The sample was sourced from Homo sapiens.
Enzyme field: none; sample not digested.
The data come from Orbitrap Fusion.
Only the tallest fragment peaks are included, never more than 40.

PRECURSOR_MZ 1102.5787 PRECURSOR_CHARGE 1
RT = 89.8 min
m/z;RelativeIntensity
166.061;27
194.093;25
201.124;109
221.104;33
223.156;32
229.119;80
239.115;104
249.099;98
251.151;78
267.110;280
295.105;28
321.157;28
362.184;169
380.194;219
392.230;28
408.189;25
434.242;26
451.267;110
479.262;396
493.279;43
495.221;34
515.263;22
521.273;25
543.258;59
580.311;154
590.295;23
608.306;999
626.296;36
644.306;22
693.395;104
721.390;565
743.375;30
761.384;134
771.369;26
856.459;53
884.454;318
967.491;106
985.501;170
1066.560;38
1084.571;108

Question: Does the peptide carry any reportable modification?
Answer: Nope.

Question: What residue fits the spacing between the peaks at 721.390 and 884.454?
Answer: Subtraction gives 163.064, which matches the residue mass of tyrosine (Y) (163.063).

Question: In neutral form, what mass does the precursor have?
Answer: 1101.571 Da [(m/z − 1.00728) × 1].

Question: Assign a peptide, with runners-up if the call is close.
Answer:
1. DLIHEIYTV | 99%

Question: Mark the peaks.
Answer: a2 = 201.124, internal-IH-CO = 223.156, b2 = 229.119, internal-HE-CO = 239.115, internal-HE-H2O = 249.099, internal-IH = 251.151, internal-HE = 267.110, internal-IHE-H2O = 362.184, internal-IHE = 380.194, a4 = 451.267, b4 = 479.262, internal-LIHE = 493.279, internal-HEIY = 543.258, a5 = 580.311, b5-H2O = 590.295, b5 = 608.306, a6 = 693.395, b6 = 721.390, y6-H2O = 743.375, y6 = 761.384, y7-H2O = 856.459, b7 = 884.454, b8-H2O = 967.491, b8 = 985.501, precursor-H2O = 1084.571

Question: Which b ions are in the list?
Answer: b2, b4, b5, b6, b7 and b8.

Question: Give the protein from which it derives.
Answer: Large ribosomal subunit protein uL30 (RPL7, P18124), residues 189 to 197.